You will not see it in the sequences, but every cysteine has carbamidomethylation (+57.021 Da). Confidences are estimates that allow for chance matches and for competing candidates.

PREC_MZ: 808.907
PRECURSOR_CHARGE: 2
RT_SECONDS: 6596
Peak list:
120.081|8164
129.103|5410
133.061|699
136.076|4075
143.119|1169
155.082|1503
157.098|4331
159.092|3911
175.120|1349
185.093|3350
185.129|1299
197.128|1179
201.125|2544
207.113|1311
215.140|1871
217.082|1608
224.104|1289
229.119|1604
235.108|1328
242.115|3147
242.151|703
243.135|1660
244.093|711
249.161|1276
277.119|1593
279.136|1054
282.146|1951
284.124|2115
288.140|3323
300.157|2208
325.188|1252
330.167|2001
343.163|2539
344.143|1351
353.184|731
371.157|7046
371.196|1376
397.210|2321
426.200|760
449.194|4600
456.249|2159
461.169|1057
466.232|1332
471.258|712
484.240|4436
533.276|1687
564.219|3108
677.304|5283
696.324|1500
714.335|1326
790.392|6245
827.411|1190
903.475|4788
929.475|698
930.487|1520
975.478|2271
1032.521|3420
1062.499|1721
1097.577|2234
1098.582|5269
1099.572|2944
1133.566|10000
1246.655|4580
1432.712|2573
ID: SPGEITELILDNCR - 0.99
Modifications: only the fixed ones; Elemental formula: C67H113N19O25S; Calculated monoisotopic mass: 1615.7876 Da; Protein match: Acidic leucine-rich nuclear phosphoprotein 32 family member A (NEMVEDRAFT_v1g104042, A7S469); Residues: 13-26; Species: Nematostella vectensis; Order not shown by the fragments: S1-P2, N12-C13
Fragment matches: y(9) (1133.566), b(4) (371.157), y(6) (790.392), y(5) (677.304), y(7) (903.475), y(3) (449.194), y(10) (1246.655), b(5) (484.240), a(2) (157.098), y(8) (1032.521), b(2) (185.093), b(3) (242.115), y(4) (564.219), y(12) (1432.712), internal LD-CO (201.125), a(4) (343.163), internal PGEI (397.210), internal GEI (300.157), a(5) (456.249), internal PGE (284.124), internal GEI-H2O (282.146), internal IT (215.140), internal EI (243.135), internal LD (229.119), internal PG (155.082), b(7)-H2O (696.324), y(1) (175.120), b(5)-H2O (466.232), b(7) (714.335), b(3)-H2O (224.104), b(8) (827.411), internal IT-H2O (197.128)

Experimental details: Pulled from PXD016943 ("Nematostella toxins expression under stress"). organism=Nematostella vectensis. Sample conditions: material: whole polyps (3 females pooled); strain: North Carolina population; treatment: control (20 °C, normal conditions). The peptides come from proteins digested with trypsin. Measured on Q Exactive (HCD).